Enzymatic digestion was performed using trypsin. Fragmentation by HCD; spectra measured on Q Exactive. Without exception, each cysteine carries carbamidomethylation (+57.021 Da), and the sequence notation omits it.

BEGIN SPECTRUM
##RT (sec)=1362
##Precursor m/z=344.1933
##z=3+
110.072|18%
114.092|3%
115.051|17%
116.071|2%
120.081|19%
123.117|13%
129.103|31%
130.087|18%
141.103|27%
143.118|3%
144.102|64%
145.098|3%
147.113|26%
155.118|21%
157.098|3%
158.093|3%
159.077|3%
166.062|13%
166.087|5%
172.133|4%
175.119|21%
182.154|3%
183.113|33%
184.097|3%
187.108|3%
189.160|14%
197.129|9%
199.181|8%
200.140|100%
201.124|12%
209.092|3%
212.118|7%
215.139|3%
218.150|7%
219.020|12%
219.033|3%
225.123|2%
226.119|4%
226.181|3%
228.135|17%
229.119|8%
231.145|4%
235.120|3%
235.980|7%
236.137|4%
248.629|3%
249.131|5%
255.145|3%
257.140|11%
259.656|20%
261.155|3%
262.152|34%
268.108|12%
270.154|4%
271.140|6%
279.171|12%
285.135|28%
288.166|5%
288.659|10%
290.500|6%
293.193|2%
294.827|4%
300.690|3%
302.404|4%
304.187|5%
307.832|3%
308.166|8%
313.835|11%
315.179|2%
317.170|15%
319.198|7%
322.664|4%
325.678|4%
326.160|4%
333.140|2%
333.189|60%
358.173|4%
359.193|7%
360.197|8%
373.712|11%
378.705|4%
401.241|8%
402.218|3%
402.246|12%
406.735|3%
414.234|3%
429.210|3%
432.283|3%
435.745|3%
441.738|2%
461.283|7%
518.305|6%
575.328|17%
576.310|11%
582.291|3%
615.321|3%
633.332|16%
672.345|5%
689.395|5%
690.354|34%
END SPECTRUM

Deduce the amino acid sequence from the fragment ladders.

Precursor: m/z 344.1933; charge: 3+; neutral mass: 1029.558 Da.

From a start of water plus a proton (19.018), the y ions read from the C-terminal end:
y1 175.119: +156.101 = R
y2 262.152: +87.033 = S
y3 333.189: +71.037 = A
y? 575.328: +242.139 = a gap that may be E + L/I, or K + N (this step gives no order)
y? 690.354: +115.026 = D
Final y -> MH+: 340.21 = an unread stretch

What the steps support is [340.21 Da]D[242.139 Da]ASR; they leave the rest open.

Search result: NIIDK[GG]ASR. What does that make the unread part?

340.21 Da is NII, whose residues add up to 340.211.
242.139 Da is K[GG], whose residues add up to 242.138.
Whole peptide: calculated 1029.557 Da, measured 1029.558.

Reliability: near certain, 99%
Peak identities:
ion	m/z
a2	200.140
y3	333.189
y2	262.152
y5	690.354
y1	175.119
b2	228.135
y4	575.328
y4^2	288.166
y5-H2O	672.345
DK[GG]A internal	429.210
y1-NH3	158.093
y3-H2O	315.179